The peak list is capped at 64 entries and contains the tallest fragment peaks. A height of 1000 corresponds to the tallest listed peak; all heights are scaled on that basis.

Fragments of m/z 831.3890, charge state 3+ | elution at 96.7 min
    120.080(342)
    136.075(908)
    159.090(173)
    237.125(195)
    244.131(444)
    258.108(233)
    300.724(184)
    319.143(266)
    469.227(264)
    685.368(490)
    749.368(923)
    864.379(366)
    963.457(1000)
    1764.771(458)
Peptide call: AGEVYEASNAQYFVVDPVM[Oxidation]VC[Carbamidomethyl]K
Assignment confidence: uncertain, 60%
Measured neutral mass: 2491.145 Da
Peak assignments: 749.368: y6; 864.379: y7 +D; 963.457: y8 +V; 258.108: b3 +AGE; 685.368: y6-CH4SO; 120.080: imm(F); 136.075: imm(Y)

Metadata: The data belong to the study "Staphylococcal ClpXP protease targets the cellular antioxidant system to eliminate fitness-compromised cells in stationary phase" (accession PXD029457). This one is from Staphylococcus aureus. Digestion of the proteins employed trypsin. The spectra were recorded on Orbitrap Fusion Lumos.